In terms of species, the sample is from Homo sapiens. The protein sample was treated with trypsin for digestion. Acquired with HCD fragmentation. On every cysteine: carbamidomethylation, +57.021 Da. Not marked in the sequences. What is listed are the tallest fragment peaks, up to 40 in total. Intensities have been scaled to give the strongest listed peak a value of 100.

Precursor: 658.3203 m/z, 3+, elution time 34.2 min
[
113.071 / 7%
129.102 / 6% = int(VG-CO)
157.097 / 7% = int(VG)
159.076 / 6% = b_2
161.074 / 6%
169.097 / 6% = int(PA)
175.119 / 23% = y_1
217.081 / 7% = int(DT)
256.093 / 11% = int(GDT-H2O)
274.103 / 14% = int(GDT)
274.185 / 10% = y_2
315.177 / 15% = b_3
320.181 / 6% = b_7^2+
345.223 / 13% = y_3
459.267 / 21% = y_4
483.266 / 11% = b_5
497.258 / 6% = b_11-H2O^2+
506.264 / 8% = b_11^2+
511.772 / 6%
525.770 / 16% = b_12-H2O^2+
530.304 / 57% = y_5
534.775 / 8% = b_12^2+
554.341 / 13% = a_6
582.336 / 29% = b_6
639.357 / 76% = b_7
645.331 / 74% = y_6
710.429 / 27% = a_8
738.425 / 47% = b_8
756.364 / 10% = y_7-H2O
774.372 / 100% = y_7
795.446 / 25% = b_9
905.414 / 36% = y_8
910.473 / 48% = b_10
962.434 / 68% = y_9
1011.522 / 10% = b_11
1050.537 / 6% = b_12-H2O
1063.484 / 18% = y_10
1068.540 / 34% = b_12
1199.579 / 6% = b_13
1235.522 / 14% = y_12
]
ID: SARPAVGVGDTGMEDANAVR
Est. probability: 99%
Mods: none; Molecular formula: C79H133N27O30S; Calculated monoisotopic mass: 1971.9432 Da; Source protein: Sialic acid-binding Ig-like lectin 12 (SIGLEC12, Q96PQ1); Measured neutral mass: 1971.939 Da; Order not fixed by the main ion series: S1-A2, P4-A5